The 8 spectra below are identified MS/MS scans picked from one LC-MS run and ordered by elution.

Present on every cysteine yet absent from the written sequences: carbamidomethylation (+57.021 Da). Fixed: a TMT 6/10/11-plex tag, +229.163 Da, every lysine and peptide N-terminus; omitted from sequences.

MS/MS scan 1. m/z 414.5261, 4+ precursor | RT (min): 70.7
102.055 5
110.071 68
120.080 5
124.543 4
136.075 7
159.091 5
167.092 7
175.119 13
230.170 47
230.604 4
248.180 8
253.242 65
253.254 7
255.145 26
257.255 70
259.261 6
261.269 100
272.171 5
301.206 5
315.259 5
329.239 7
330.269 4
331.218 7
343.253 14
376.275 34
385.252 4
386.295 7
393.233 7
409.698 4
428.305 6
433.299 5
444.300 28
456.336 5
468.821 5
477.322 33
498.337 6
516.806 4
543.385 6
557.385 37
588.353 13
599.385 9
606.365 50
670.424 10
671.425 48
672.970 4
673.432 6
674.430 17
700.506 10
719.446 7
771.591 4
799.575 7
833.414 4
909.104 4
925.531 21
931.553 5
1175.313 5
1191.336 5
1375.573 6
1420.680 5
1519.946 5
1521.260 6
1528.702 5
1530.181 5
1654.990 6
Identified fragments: 376.275 = y1 +K, 477.322 = y2 +T, 606.365 = y3 +E, 719.446 = y4 +I, 700.506 = b2 +KL, 799.575 = b3 +V, 468.821 = b4^2+ +H, 588.353 = y3-H2O, 771.591 = a3, 102.055 = immonium E, 110.071 = immonium H, 230.170 = intact tag
Leading candidate: KLVHIETK
Estimated confidence: very likely, 95%
Other contenders: none in contention
Mods: only the fixed ones; Backbone bonds with an ion: 6 of 7; Protein: Serine/threonine kinase 17 (MGAL_10B088191, A0A8B6EGY7); Location: 56-63

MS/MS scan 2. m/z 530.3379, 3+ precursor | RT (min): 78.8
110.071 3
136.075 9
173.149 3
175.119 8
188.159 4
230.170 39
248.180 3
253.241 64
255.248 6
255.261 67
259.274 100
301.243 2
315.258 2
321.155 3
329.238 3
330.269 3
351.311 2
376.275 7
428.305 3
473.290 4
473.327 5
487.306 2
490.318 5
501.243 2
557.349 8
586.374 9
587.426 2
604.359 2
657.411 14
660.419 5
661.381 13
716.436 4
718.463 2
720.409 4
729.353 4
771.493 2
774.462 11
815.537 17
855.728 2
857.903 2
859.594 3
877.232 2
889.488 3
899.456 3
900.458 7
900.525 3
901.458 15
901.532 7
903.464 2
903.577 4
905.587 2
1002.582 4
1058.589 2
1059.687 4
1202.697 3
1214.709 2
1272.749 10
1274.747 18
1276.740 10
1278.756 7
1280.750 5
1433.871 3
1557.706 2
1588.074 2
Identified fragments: 376.275 = y1 +K, 490.318 = y2 +N, 604.359 = y3 +N, 661.381 = y4 +G, 774.462 = y5 +I, 889.488 = y6 +D, 1002.582 = y7 +L, 587.426 = b1 +K, 815.537 = b3 +LD, 473.290 = y2-NH3, 230.170 = intact tag
Leading candidate: KLDIGNNK
Estimated confidence: very likely, 90%
Other contenders: none in contention
Mods: only the fixed ones; Backbone bonds with an ion: 7 of 7; Protein: CCDC81 HU domain-containing protein (MGAL_10B071219, A0A8B6FUQ9); Location: 62-69

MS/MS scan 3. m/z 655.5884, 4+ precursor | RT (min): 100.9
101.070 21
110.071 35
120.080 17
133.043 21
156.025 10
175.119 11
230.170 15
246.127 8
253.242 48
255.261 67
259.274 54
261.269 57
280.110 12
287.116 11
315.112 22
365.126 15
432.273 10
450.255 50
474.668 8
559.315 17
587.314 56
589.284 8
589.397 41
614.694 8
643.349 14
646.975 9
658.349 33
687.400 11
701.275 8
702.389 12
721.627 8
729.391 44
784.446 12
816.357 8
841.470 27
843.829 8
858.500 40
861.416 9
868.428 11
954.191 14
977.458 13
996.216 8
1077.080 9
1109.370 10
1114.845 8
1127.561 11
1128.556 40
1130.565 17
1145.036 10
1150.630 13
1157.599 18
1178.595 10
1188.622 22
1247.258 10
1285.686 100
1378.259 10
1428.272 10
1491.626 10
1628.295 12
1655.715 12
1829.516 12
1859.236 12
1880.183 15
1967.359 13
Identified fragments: 175.119 = y1 +R, 589.397 = y3 +GK, 858.500 = y6 +GPD, 1285.686 = y10, 643.349 = y10^2+, 450.255 = b2 +YG, 587.314 = b3 +H, 658.349 = b4 +A, 729.391 = b5 +A, 687.400 = y4-NH3, 784.446 = y5-NH3, 841.470 = y6-NH3, 559.315 = a3, 315.112 = int PGC, 365.126 = int CFG, 101.070 = immonium Q, 110.071 = immonium H, 120.080 = immonium F, 133.043 = immonium C(cam), 230.170 = intact tag
Leading candidate: YGHAACFGLQPGCIGPDGKR
Estimated confidence: very likely, 90%
Other contenders: none in contention
Mods: only the fixed ones; Backbone bonds with an ion: 8 of 19; Protein: Patched 1 (MGAL_10B005736, A0A8B6DY98); Location: 1381-1400

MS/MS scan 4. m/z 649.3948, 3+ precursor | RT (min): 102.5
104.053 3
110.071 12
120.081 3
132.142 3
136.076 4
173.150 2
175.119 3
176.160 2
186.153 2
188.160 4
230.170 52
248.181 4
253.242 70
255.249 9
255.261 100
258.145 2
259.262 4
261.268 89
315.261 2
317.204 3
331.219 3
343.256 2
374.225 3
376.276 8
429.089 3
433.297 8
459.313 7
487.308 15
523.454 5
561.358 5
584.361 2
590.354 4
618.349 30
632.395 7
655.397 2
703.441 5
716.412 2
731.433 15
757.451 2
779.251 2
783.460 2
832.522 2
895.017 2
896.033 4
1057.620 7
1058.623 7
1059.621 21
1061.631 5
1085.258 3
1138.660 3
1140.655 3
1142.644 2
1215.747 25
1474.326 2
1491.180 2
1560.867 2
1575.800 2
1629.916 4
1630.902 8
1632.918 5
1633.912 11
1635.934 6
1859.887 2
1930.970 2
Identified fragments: 376.276 = y1 +K, 433.297 = y2 +G, 561.358 = y3 +Q, 632.395 = y4 +A, 1215.747 = y7 +PEK, 317.204 = b1 +S, 374.225 = b2 +G, 487.308 = b3 +L, 618.349 = b4 +M, 731.433 = b5 +I, 757.451 = b10^2+, 459.313 = a3, 590.354 = a4, 703.441 = a5, 584.361 = int PEK, 655.397 = int PEKA, 783.460 = int PEKAQ, 104.053 = immonium M, 230.170 = intact tag
Leading candidate: SGLMIPEKAQGK
Estimated confidence: near certain, 99%
Other contenders: none in contention
Mods: only the fixed ones; Backbone bonds with an ion: 9 of 11; Protein: 10 kDa heat shock protein, mitochondrial (MGAL_10B046844, A0A8B6GRZ3); Location: 28-39

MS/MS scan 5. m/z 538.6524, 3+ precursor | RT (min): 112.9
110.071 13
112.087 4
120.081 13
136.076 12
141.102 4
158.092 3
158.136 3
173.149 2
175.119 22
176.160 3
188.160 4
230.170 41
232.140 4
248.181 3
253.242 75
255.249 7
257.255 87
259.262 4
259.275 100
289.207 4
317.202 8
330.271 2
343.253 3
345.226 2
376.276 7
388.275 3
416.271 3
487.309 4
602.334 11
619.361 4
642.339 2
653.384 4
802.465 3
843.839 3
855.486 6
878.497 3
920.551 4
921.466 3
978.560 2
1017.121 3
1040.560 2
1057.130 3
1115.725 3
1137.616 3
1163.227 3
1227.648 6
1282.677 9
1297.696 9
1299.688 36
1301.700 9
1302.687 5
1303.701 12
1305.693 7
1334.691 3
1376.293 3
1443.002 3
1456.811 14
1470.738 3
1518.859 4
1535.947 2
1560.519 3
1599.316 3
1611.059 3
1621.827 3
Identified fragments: 175.119 = y1 +R, 232.140 = y2 +G, 345.226 = y3 +L, 317.202 = b1 +S, 416.271 = b2 +V, 487.309 = b3 +A, 602.334 = b4 +D, 158.092 = y1-NH3, 289.207 = a1, 388.275 = a2, 112.087 = immonium R-NH3, 120.081 = immonium F, 136.076 = immonium Y, 230.170 = intact tag
Leading candidate: SVADKFYLGR
Estimated confidence: very likely, 90%
Other contenders: none in contention
Mods: only the fixed ones; Backbone bonds with an ion: 7 of 9; Protein: Neurexin (MGAL_10B038868, A0A8B6DK71); Location: 589-598

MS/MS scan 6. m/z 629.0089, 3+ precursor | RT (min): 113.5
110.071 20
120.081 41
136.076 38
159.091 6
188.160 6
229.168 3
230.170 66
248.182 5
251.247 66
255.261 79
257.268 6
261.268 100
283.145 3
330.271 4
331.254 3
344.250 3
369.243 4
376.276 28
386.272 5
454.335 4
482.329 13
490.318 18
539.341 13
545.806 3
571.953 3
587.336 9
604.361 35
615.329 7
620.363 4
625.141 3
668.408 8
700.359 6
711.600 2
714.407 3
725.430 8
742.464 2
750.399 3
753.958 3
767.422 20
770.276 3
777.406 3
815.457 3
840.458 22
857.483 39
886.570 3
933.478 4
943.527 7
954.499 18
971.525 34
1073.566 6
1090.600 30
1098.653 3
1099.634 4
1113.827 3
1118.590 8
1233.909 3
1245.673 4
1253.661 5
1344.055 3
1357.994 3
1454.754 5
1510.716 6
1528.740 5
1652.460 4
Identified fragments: 376.276 = y1 +K, 490.318 = y2 +N, 604.361 = y3 +N, 767.422 = y4 +Y, 386.272 = b1 +R, 857.483 = b5, 971.525 = b6 +N, 1118.590 = b7 +F, 587.336 = y3-NH3, 750.399 = y4-NH3, 482.329 = b2-NH3, 668.408 = b3-NH3, 725.430 = b4-NH3, 840.458 = b5-NH3, 954.499 = b6-NH3, 943.527 = a6, 1090.600 = a7, 120.081 = immonium F, 136.076 = immonium Y, 159.091 = immonium W, 230.170 = intact tag
Leading candidate: RLWGDNFYNNK
Estimated confidence: near certain, 99%
Other contenders: none in contention
Mods: only the fixed ones; Backbone bonds with an ion: 7 of 10; Protein: Elongation factor 2 (MGAL_10B026869, A0A8B6EYD8); Location: 248-258

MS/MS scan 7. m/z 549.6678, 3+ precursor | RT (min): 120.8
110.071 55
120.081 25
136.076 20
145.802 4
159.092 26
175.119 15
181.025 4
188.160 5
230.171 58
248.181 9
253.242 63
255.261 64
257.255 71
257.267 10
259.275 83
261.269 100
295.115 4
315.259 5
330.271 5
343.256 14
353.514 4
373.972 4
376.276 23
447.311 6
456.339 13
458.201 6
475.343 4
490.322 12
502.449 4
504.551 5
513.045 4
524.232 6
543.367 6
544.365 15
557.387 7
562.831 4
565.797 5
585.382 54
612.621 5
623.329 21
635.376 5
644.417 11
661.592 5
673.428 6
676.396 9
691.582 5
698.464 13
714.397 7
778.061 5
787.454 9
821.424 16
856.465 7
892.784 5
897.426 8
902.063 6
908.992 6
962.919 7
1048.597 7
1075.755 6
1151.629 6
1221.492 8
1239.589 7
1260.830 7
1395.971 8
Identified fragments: 376.276 = y1 +K, 447.311 = y2 +A, 544.365 = y3 +P, 343.256 = b1 +L, 456.339 = b2 +I, 543.367 = b3 +S, 644.417 = b4 +T, 315.259 = a1, 136.076 = immonium Y, 230.171 = intact tag
Leading candidate: LISTPYAGAPAK
Estimated confidence: very likely, 90%
Other contenders: none in contention
Mods: only the fixed ones; Backbone bonds with an ion: 7 of 11; Protein: Uncharacterized protein (MGAL_10B025606, A0A8B6HJK9); Location: 220-231

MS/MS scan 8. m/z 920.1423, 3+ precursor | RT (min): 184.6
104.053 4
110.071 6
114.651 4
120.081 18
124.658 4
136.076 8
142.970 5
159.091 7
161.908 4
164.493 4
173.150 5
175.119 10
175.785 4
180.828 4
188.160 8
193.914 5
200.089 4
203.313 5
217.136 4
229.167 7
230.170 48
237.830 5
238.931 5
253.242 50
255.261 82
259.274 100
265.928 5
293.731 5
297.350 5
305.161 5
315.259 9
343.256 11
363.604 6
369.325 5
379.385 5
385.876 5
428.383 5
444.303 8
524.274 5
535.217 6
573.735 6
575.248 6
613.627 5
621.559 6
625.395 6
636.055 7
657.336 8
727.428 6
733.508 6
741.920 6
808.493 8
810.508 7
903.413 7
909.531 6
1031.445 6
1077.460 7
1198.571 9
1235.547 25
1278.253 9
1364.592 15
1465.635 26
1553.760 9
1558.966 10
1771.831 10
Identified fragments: 175.119 = y1 +R, 657.336 = y5, 1031.445 = y8 +ENM, 1235.547 = y10 +GF, 1364.592 = y11 +E, 1465.635 = y12 +T, 343.256 = b1 +I, 444.303 = b2 +T, 305.161 = y2-NH3, 315.259 = a1, 104.053 = immonium M, 120.081 = immonium F, 136.076 = immonium Y, 230.170 = intact tag
Leading candidate: ITYKETVTEGFENMYTAFR
Estimated confidence: very likely, 90%
Other contenders: none in contention
Mods: only the fixed ones; Backbone bonds with an ion: 8 of 18; Protein: Prostaglandin reductase 1 (MGAL_10B049295, A0A8B6GK88); Location: 293-311

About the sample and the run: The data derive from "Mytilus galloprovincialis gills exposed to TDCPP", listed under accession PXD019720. Sample organism: Mytilus galloprovincialis. Sample conditions: run type: fraction series; material: gills; mixed conditions: control, solvent control (acetone) and TDCPP 10 µg/L at 7 and 28 days; extract: high pH reversed-phase peptide fraction; fraction: fraction 7. Cleavage enzyme: trypsin. Mass spectrometer: LTQ Orbitrap Elite.